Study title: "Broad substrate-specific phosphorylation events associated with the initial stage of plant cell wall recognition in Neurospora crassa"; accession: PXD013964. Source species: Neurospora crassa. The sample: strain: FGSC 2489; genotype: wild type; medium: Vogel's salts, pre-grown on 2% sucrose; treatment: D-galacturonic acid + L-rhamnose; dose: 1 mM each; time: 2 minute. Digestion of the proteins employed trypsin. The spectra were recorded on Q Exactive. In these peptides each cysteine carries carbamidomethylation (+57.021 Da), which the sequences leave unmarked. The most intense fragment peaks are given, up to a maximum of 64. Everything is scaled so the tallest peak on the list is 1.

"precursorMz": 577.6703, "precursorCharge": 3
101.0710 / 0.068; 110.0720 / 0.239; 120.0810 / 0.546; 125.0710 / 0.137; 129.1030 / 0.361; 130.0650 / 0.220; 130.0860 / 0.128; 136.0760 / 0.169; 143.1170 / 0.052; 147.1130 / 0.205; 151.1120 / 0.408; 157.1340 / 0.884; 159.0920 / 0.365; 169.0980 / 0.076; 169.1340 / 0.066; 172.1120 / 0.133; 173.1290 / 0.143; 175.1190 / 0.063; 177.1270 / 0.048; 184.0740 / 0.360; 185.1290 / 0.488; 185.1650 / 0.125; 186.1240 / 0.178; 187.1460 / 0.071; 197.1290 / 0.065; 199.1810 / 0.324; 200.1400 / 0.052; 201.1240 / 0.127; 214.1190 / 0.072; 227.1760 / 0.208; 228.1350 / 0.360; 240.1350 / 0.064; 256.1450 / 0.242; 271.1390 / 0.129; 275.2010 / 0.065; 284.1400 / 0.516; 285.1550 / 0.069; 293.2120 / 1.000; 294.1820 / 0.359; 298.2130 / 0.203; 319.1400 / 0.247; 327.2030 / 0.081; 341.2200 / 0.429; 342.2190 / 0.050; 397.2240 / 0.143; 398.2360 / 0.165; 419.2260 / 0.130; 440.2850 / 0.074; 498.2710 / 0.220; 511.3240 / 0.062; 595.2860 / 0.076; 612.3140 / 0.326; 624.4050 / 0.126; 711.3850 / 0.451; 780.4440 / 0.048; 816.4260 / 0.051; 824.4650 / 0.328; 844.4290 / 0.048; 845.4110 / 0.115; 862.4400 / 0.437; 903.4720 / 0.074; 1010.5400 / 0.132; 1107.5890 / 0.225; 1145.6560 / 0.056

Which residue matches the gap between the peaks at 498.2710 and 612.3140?
The gap comes to 114.0430. The residue that fits is asparagine (N), residue mass 114.0429.

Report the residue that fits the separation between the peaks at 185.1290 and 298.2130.
Measured gap 113.0840 versus residue mass 113.0841: a match to leucine or isoleucine (L/I).

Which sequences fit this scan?
- ALIINVPWIVNGFFK | 0.99

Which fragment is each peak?
147.1130 is y(1) | 294.1820 is y(2) | 498.2710 is y(4) | 612.3140 is y(5) | 711.3850 is y(6) | 824.4650 is y(7) | 1010.5400 is y(8) | 1107.5890 is y(9) | 185.1290 is b(2) | 298.2130 is b(3) | 624.4050 is b(6) | 129.1030 is y(1)-H2O | 130.0860 is y(1)-NH3 | 595.2860 is y(5)-NH3 | 157.1340 is a(2) | 271.1390 is int(VNG) | 319.1400 is int(NGF) | 327.2030 is int(INV) | 341.2200 is int(IIN) | 397.2240 is int(PWI) | 440.2850 is int(IINV) | 120.0810 is F immonium | 159.0920 is W immonium

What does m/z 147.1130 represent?
m/z 147.1130 is assigned as y(1), that is, the last residue (K), charge 1+.

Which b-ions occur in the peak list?
b2, b3 and b6.